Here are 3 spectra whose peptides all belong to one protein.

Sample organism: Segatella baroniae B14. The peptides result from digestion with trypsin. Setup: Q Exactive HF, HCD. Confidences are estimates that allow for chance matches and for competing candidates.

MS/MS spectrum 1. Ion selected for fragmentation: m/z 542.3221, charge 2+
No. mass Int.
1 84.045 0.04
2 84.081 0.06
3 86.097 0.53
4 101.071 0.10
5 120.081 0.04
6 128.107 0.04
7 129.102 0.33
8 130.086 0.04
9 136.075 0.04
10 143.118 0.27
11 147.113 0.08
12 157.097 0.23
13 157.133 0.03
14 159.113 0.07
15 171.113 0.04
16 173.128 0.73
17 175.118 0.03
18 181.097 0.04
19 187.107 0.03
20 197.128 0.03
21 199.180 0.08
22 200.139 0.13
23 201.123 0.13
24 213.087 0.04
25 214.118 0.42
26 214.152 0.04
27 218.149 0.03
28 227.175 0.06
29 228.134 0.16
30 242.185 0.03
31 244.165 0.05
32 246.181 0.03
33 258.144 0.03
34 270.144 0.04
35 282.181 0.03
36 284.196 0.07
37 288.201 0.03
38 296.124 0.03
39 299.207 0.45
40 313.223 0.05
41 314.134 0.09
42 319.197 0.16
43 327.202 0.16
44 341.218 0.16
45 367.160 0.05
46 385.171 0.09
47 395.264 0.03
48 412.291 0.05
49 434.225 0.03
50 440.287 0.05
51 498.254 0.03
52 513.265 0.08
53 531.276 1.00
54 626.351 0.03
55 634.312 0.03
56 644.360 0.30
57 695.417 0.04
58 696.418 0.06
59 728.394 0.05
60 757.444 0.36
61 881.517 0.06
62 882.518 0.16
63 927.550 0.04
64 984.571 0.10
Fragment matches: y_1 (147.113) | y_2 (218.149) | y_3 (319.197) | y_4 (434.225) | y_5 (531.276) | y_6 (644.360) | y_7 (757.444) | y_9 (927.550) | y_10 (984.571) | b_2 (157.097) | b_3 (214.118) | b_4 (327.202) | b_5 (440.287) | y_1-NH3 (130.086) | y_2-H2O (200.139) | y_2-NH3 (201.123) | y_5-H2O (513.265) | y_6-H2O (626.351) | a_2 (129.102) | a_4 (299.207) | a_5 (412.291) | GI-CO internal (143.118) | GI internal (171.113) | II-CO internal (199.180) | PD internal (213.087) | II internal (227.175) | GGI internal (228.134) | GII internal (284.196) | PDT-H2O internal (296.124) | PDT internal (314.134) | GGII internal (341.218) | PDTA internal (385.171) | imm K-NH3 (84.081) | imm L/I (86.097)
Top candidate: VGGIIIPDTAK 0.99

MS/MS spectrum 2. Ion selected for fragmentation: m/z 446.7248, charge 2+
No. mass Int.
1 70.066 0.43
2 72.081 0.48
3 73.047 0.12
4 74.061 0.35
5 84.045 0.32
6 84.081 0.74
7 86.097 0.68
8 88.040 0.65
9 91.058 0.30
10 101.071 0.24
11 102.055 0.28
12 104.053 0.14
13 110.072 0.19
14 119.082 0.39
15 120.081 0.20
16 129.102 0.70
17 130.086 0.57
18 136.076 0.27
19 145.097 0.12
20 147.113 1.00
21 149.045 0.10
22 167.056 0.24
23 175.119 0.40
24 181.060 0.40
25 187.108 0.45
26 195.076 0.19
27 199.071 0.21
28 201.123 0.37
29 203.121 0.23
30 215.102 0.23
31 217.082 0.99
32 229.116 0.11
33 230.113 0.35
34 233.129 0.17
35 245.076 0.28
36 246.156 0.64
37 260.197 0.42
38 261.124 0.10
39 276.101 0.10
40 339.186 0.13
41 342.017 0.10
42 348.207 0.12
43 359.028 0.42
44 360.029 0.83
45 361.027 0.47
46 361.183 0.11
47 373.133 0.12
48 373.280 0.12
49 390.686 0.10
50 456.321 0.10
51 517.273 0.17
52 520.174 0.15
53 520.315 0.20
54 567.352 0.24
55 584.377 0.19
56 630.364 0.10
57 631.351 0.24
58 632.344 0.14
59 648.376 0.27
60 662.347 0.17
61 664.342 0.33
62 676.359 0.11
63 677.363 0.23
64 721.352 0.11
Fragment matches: y_1 (147.113) | y_2 (260.197) | y_3 (373.280) | y_4 (520.315) | y_5 (648.376) | b_2 (245.076) | b_3 (373.133) | b_4 (520.174) | y_1-H2O (129.102) | y_1-NH3 (130.086) | y_4-CH4SO (456.321) | y_5-CH4SO (584.377) | y_5-NH3 (631.351) | a_1 (88.040) | a_2 (217.082) | imm E-H2O (84.045) | imm K-NH3 (84.081) | imm L/I (86.097) | imm Q (101.071) | imm E (102.055) | imm M (104.053)
Top candidate: DEQM[+15.9949]ILK 0.99

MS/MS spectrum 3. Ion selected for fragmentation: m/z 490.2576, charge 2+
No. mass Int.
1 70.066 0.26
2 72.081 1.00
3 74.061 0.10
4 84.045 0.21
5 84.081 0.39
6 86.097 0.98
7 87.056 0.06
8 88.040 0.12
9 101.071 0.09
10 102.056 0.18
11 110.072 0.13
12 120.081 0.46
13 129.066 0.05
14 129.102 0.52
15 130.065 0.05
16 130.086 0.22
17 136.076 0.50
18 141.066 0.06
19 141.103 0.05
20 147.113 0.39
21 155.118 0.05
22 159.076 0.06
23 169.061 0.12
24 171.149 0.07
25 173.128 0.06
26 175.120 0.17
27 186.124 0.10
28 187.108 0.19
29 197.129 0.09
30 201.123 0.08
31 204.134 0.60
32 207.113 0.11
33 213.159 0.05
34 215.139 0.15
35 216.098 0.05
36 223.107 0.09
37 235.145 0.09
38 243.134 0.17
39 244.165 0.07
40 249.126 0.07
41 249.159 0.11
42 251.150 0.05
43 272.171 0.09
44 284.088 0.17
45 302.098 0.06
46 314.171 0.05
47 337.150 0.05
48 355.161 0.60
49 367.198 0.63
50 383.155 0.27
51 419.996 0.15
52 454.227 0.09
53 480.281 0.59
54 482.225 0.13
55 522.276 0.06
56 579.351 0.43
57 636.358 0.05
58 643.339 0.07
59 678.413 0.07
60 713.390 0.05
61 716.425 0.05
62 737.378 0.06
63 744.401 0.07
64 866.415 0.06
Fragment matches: y_1 (147.113) | y_2 (204.134) | y_3 (367.198) | y_4 (480.281) | y_5 (579.351) | y_6 (678.413) | b_3 (302.098) | y_1-H2O (129.102) | y_1-NH3 (130.086) | y_2-H2O (186.124) | y_2-NH3 (187.108) | b_2-H2O (169.061) | b_3-H2O (284.088) | b_4-H2O (383.155) | b_5-H2O (482.225) | a_1 (102.056) | a_2 (159.076) | VL internal (213.159) | DVV internal (314.171) | imm V (72.081) | imm E-H2O (84.045) | imm K-NH3 (84.081) | imm L/I (86.097) | imm D (88.040) | imm Y (136.076)
Top candidate: EGDVVLYGK 0.99

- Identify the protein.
  Co-chaperonin GroES (groS, D8DZI5).

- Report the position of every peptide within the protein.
  VGGIIIPDTAK (21-31), DEQMILK (48-54), EGDVVLYGK (55-63).

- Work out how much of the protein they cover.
  Together they cover 27 out of 90 residues (30%).